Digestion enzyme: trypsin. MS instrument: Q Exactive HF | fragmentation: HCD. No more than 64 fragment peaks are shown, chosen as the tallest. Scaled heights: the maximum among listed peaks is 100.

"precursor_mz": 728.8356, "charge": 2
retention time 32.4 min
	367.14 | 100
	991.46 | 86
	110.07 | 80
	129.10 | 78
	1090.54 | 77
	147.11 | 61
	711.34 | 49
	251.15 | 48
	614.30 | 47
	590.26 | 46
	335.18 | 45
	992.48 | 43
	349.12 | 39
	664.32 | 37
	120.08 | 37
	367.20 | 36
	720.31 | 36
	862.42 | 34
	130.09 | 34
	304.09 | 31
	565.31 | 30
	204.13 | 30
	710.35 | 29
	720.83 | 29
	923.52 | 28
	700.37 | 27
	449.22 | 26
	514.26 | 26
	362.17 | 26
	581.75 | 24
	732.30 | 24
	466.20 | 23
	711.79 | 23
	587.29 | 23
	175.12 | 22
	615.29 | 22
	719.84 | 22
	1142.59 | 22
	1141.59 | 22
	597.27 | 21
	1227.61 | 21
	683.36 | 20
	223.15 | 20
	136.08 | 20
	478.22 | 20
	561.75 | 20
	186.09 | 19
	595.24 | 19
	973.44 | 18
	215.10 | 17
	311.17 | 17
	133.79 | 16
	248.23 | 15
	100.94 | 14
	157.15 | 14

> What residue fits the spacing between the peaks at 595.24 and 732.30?
The gap amounts to 137.06; the matching residue is histidine (H) at residue mass 137.06.

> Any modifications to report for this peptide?
None to report.

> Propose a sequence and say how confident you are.
DNHVEHYLNGMK
Confidence: 99%

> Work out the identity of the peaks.
ion	m/z
imm(H)	110.07
y(1)-H2O	129.10
y(1)-NH3	130.09
imm(Y)	136.08
y(1)	147.11
y(3)	335.18
b(3)-H2O	349.12
b(3)	367.14
y(4)	449.22
b(4)	466.20
b(9)++	561.75
b(10)-NH3++	581.75
b(10)++	590.26
b(5)	595.24
y(10)++	614.30
precursor-NH3++	720.31
b(6)	732.30
y(7)	862.42
y(8)-H2O	973.44
y(8)	991.46
y(9)	1090.54
y(10)	1227.61

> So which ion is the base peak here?
The ion observed at m/z 367.14 is b(3). It represents the first 3 residues (DNH), charge 1+.

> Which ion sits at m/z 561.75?
The identity of the m/z 561.75 peak is b(9)++: the first 9 residues (DNHVEHYLN), charge 2+.

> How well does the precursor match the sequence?
Theory gives m/z 728.8355; the error is then +0.1 ppm.